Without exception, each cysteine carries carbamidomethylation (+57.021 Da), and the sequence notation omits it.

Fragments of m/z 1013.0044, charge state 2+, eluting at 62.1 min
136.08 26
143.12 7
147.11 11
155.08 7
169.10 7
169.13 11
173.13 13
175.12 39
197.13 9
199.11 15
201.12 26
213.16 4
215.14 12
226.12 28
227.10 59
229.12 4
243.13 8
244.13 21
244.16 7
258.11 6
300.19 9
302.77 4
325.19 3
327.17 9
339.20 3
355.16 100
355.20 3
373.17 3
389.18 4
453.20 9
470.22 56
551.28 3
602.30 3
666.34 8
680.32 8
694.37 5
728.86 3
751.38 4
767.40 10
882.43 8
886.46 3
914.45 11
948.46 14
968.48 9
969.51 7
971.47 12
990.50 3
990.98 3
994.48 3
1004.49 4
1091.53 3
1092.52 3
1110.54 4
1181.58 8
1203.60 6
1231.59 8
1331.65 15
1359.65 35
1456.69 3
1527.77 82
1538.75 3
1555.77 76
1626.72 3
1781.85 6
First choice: IGRFGYGYGPYQPVPEQP (99%)
Elemental formula: C96H133N23O26
Cleavages seen: 10 of 17
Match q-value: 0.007
Precursor neutral mass: 2023.994 Da
Order taken from the database: I1-Y6, P10-Y11, Q17-P18
Annotation: [(136.08, "imm(Y)"), (143.12, "a2"), (155.08, "internal-GP"), (169.13, "internal-PV-28"), (197.13, "internal-PV"), (226.12, "y2-18"), (227.10, "y2-17"), (244.13, "y2"), (258.11, "internal-EQ"), (325.19, "internal-QPV"), (355.16, "y3-18"), (373.17, "y3"), (389.18, "internal-PYQ"), (453.20, "y4-17"), (470.22, "y4"), (551.28, "y5-18"), (666.34, "y6"), (680.32, "b12^2+"), (694.37, "b6"), (728.86, "b13^2+"), (751.38, "b7"), (882.43, "b16-18^2+"), (886.46, "a8"), (914.45, "b8"), (971.47, "b9"), (1203.60, "a11"), (1231.59, "b11"), (1331.65, "a12"), (1359.65, "b12"), (1456.69, "b13"), (1527.77, "a14"), (1538.75, "b14-17"), (1555.77, "b14"), (1781.85, "b16")]

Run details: This sample is of Homo sapiens origin. Conditions of this sample: material: dental calculus; extract: demineralized, SP3 protein extraction. Digestion was done with trypsin. Which instrument? Q Exactive.